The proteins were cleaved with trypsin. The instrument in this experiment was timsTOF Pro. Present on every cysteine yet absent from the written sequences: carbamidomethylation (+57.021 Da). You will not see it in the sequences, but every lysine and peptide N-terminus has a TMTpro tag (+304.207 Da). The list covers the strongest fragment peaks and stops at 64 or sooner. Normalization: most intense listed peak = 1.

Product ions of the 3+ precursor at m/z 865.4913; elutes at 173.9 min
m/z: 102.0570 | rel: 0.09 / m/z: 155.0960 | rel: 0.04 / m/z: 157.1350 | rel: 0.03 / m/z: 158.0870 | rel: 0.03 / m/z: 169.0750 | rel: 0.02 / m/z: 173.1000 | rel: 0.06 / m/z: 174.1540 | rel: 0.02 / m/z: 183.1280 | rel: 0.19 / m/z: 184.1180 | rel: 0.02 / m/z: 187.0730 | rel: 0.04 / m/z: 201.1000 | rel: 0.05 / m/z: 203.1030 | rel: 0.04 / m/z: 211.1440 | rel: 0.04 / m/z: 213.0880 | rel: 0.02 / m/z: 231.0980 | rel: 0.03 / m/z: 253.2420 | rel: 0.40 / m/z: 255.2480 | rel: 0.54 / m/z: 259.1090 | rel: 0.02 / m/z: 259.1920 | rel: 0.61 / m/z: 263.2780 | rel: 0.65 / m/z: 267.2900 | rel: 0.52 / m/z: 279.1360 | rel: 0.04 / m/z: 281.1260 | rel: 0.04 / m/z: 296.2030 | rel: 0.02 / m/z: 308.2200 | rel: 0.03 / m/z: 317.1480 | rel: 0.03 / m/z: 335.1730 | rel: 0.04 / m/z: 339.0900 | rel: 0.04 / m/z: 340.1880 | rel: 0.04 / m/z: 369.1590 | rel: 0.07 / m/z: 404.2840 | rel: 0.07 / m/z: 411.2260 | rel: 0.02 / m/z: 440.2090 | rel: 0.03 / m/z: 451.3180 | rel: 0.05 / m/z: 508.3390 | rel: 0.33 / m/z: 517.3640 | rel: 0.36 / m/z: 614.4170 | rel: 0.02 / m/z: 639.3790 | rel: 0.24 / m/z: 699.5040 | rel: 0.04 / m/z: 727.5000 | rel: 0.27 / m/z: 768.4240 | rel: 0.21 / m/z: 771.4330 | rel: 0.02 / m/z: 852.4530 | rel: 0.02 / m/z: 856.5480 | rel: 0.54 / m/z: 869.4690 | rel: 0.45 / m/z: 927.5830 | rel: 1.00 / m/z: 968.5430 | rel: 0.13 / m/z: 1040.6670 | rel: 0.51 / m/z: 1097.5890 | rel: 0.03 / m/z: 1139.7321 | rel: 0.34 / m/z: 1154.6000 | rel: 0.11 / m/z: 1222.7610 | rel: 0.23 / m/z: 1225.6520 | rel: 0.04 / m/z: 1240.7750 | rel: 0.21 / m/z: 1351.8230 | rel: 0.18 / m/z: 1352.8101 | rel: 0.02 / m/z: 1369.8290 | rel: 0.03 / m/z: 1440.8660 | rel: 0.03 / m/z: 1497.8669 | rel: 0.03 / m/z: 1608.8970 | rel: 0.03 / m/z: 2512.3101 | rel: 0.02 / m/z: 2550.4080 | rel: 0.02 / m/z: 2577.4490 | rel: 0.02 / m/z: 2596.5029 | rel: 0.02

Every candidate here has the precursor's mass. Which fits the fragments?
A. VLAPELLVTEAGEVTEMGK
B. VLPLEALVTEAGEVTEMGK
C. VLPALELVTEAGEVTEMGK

Candidate B: VLPLEALVTEAGEVTEMGK. Number of matched b and y ions: 18 for A, 21 for B and 19 for C.

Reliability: high
Assigned peaks: 927.5830 [b6], 856.5480 [b5], 1040.6670 [b7], 869.4690 [y5], 517.3640 [b2], 1139.7321 [b8], 508.3390 [y2], 727.5000 [b4], 639.3790 [y3], 1222.7610 [b9-H2O], 1240.7750 [b9], 768.4240 [y4], 1351.8230 [b10-H2O], 968.5430 [y6], 1154.6000 [y8], 404.2840 [b1], 451.3180 [y1], 211.1440 [LP internal], 1225.6520 [y9], 340.1880 [PLE internal], 203.1030 [TE-CO internal], 699.5040 [a4], 1440.8660 [b11], 1497.8669 [b12], 1097.5890 [y7], 231.0980 [TE internal], 1608.8970 [b13-H2O], 1369.8290 [b10], 852.4530 [y5-NH3], 213.0880 [TE-H2O internal], 614.4170 [b3]